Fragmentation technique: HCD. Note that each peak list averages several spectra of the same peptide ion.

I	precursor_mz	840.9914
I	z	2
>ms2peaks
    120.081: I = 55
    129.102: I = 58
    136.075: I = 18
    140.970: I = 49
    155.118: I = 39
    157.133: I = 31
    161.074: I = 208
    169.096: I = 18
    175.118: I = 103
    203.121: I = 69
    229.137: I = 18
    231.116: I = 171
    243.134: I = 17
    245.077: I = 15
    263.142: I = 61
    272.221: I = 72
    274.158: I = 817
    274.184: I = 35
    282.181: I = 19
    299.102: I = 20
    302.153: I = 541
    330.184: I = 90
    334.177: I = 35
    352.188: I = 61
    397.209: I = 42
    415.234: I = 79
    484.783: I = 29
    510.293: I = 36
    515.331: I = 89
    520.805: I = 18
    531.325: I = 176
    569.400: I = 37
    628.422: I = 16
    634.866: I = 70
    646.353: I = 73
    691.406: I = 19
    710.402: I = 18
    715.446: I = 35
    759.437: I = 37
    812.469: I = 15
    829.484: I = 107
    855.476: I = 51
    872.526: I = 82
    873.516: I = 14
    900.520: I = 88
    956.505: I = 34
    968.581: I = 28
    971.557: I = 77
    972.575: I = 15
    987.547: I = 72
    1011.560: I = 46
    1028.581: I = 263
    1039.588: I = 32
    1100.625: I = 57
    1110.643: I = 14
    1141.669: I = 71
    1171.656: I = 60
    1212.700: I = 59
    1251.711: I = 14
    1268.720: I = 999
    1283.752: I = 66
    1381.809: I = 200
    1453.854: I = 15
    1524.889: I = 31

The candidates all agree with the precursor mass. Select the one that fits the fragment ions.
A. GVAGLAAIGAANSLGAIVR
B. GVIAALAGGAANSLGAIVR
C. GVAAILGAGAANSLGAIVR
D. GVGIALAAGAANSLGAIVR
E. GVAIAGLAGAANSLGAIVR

A (GVAGLAAIGAANSLGAIVR). Matched b and y ions per candidate: 16 for A, 12 for B, 13 for C, 13 for D and 14 for E.

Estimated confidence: 0.99
Peaks accounted for: 1028.58 is y11, 829.48 is y8, 175.12 is y1, 515.33 is y5, 900.52 is y9, 971.56 is y10, 1141.67 is y12, 1283.75 is y14, 1212.70 is y13, 129.10 is a2, 1011.56 is y11-NH3, 274.18 is y2, 715.45 is y7, 1524.89 is y17, 710.40 is b9, 628.42 is y6, 1453.85 is y16, 972.58 is y10 isotope, 812.47 is y18^2+